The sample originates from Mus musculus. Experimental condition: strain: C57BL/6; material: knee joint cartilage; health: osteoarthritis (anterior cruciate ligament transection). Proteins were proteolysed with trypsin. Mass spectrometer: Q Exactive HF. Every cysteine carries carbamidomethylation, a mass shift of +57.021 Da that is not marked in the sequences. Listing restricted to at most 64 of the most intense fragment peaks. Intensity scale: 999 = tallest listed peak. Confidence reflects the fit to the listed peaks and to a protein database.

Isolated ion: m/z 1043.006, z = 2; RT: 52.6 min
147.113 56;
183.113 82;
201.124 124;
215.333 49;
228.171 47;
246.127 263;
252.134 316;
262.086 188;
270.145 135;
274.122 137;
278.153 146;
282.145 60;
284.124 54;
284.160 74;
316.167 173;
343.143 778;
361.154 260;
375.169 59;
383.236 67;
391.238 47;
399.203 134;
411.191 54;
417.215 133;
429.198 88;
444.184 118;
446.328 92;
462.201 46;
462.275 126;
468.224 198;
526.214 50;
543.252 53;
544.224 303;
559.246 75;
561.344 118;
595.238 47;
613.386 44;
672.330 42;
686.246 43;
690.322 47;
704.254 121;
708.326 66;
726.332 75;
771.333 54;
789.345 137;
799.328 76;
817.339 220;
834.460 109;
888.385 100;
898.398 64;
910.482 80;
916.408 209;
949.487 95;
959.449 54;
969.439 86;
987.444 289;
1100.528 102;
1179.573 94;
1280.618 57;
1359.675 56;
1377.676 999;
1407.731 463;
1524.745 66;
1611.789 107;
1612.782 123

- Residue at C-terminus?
  It is lysine (K).

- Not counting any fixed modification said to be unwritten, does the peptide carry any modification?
  No modifications to list.

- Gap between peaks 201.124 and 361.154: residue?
  The observed gap, 160.030, agrees with the residue mass of cysteine (C) with carbamidomethylation, 160.031.

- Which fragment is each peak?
  147.11 → y1
278.15 → y2
391.24 → y3
462.28 → y4
561.34 → y5
834.46 → y7
949.49 → y8
1179.57 → y10
1280.62 → y11
1377.68 → y12
1524.75 → y13
1611.79 → y14
201.12 → b2
361.15 → b3
1359.68 → y12-H2O
183.11 → b2-H2O
343.14 → b3-H2O
690.32 → b6-H2O
316.17 → AIM internal
375.17 → TCI internal
429.20 → PTTE internal
462.20 → TCIS internal
544.22 → PTTED internal
704.25 → PTTEDC internal
1612.78 → y14 iso1

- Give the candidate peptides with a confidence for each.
  VTCISFPTTEDCIVAIMK
Certainty: 99%

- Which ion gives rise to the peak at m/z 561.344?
  That's y5 at m/z 561.344, in other words the last 5 residues (VAIMK), charge 1+.